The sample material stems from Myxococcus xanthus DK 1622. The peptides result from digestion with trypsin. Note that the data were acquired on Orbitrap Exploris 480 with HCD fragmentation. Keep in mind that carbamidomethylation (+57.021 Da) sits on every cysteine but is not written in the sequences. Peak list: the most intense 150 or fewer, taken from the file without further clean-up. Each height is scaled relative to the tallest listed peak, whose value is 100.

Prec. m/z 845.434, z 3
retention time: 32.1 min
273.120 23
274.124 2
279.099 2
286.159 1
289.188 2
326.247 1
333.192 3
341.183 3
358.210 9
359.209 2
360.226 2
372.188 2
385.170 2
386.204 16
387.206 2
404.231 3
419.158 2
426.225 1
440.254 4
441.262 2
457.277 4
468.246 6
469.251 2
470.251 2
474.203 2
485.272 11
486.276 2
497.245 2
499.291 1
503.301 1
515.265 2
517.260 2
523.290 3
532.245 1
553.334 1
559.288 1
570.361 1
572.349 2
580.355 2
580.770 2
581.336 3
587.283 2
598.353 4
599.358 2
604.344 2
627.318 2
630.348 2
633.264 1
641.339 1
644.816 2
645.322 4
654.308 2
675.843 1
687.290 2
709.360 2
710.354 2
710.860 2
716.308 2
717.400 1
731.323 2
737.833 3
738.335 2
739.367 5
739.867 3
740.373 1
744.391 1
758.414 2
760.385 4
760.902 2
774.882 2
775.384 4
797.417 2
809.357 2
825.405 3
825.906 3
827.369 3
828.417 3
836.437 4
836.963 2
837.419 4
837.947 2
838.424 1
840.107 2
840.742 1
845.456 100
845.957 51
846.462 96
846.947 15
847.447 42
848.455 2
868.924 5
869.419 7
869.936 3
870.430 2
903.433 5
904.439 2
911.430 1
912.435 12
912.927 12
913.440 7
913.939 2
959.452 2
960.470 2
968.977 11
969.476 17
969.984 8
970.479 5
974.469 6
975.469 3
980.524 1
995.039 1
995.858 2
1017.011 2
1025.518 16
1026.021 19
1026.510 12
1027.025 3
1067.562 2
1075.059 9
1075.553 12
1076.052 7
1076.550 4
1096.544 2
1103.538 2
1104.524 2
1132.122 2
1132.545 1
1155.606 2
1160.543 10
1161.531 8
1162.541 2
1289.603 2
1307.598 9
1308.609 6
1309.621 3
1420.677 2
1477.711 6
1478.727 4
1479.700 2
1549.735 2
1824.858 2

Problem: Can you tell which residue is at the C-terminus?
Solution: Lysine, written K.

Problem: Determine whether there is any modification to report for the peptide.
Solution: No, nothing to report.

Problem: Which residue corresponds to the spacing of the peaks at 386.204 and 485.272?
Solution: The step is 99.068; valine (V) has residue mass 99.068 and matches it.

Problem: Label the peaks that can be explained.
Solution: 289.188 = y(3), 360.226 = y(4), 523.290 = y(5), 709.360 = y(7), 903.433 = y(9), 974.469 = y(10), 1160.543 = y(12), 580.770 = y(12)^2+, 1307.598 = y(13), 654.308 = y(13)^2+, 1420.677 = y(14), 1477.711 = y(15), 739.367 = y(15)^2+, 774.882 = y(16)^2+, 825.405 = y(17)^2+, 868.924 = y(18)^2+, 912.435 = y(19)^2+, 968.977 = y(20)^2+, 1025.518 = y(21)^2+, 1075.059 = y(22)^2+, 273.120 = b(3), 386.204 = b(4), 485.272 = b(5), 598.353 = b(6), 828.417 = y(8)-H2O, 1289.603 = y(13)-H2O, 960.470 = y(20)-NH3^2+, 1017.011 = y(21)-NH3^2+, 468.246 = b(5)-NH3, 580.355 = b(6)-H2O, 581.336 = b(6)-NH3, 358.210 = a(4), 457.277 = a(5), 570.361 = a(6), 279.099 = internal DY, 326.247 = internal IVI, 274.124 = b(3) M+1, 359.209 = a(4) M+1, 387.206 = b(4) M+1, 469.251 = b(5)-NH3 M+1, 486.276 = b(5) M+1, 599.358 = b(6) M+1, 739.867 = y(15)^2+ M+1, 740.373 = y(15)^2+ M+2, 825.906 = y(17)^2+ M+1, 869.419 = y(18)^2+ M+1, 904.439 = y(9) M+1, 969.476 = y(20)^2+ M+1, 969.984 = y(20)^2+ M+2, 970.479 = y(20)^2+ M+3, 975.469 = y(10) M+1, 1026.021 = y(21)^2+ M+1, 1075.553 = y(22)^2+ M+1, 1076.052 = y(22)^2+ M+2, 1076.550 = y(22)^2+ M+3, 1308.609 = y(13) M+1, 1309.621 = y(13) M+2, 1478.727 = y(15) M+1

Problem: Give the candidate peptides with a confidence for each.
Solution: TGNIVIISSTAGLFGEAGHADYAAAK
Probability correct: 0.99

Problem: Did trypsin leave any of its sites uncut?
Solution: No missed sites.

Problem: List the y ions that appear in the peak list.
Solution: y3, y4, y5, y7, y9, y10, y12, y13, y14, y15, y16, y17, y18, y19, y20, y21 and y22.